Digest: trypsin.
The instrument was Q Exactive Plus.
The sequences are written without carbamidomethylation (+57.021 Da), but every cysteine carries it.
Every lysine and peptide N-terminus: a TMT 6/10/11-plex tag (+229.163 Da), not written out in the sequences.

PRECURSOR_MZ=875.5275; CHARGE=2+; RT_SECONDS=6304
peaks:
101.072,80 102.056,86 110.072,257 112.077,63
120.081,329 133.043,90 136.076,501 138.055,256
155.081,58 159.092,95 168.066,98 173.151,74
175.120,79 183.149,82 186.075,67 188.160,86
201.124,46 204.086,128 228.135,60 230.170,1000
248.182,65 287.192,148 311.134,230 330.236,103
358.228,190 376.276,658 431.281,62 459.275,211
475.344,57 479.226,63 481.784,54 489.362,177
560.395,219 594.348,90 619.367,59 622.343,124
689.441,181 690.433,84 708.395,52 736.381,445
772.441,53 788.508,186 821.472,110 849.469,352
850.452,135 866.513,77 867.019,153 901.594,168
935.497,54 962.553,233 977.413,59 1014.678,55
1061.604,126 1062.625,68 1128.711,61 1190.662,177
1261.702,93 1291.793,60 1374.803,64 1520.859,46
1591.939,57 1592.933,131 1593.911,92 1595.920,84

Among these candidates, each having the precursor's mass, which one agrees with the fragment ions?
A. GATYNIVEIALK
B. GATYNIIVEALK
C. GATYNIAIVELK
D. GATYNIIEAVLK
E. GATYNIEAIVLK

B

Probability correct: 99%
Fragment ions: 230.170: cleaved tag; 376.276: y1; 136.076: imm. Y; 736.381: b5; 849.469: b6; 962.553: b7; 560.395: y3; 459.275: b3; 358.228: b2; 788.508: y5; 689.441: y4; 489.362: y2; 1190.662: b9; 901.594: y6; 867.019: precursor-17^2; 287.192: b1; 1061.604: b8; 622.343: b4; 821.472: a6; 330.236: a2; 1261.702: b10; 594.348: a4; 102.056: imm. E; 866.513: precursor-18^2; 1374.803: b11; 431.281: a3; 1128.711: y8; 228.135: int(NI); 1291.793: y9; 1014.678: y7